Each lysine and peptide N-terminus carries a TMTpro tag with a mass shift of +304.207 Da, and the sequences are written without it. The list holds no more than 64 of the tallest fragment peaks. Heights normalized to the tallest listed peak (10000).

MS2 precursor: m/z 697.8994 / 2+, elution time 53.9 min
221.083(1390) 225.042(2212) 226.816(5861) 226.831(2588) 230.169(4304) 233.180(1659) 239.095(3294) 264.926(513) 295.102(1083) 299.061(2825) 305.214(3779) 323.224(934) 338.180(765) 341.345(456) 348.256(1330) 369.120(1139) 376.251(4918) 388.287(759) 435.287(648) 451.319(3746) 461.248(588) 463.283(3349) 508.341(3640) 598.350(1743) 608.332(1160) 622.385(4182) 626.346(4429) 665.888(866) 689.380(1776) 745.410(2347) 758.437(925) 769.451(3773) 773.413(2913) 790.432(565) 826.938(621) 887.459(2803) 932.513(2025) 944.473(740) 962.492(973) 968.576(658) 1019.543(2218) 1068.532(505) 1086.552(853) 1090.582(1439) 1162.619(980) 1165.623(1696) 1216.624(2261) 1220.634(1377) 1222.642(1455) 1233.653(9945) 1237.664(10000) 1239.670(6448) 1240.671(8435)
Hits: {"ASYFNGK": "very high, 99%"}
Precursor error: -0.6 ppm; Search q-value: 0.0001; Species: Bdellovibrio bacteriovorus; Residues whose order the peaks leave open: none
Ion assignments: 305.214 -> tag ion, 348.256 -> a1, 376.251 -> b1, 435.287 -> a2, 451.319 -> y1, 463.283 -> b2, 508.341 -> y2, 598.350 -> a3, 608.332 -> b3-18, 622.385 -> y3, 626.346 -> b3, 689.380 -> parent-17^2, 769.451 -> y4, 773.413 -> b4, 887.459 -> b5, 932.513 -> y5, 944.473 -> b6, 1019.543 -> y6

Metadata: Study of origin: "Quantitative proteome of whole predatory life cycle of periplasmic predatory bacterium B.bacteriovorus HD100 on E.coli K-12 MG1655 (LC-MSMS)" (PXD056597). The sample material stems from Bdellovibrio bacteriovorus HD100. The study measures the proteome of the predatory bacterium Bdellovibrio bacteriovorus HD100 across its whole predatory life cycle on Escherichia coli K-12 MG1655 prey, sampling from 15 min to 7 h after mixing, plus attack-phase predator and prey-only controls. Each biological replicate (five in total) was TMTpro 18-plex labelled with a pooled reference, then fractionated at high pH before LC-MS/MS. Digested with trypsin. MS/MS acquired on Orbitrap Fusion Lumos.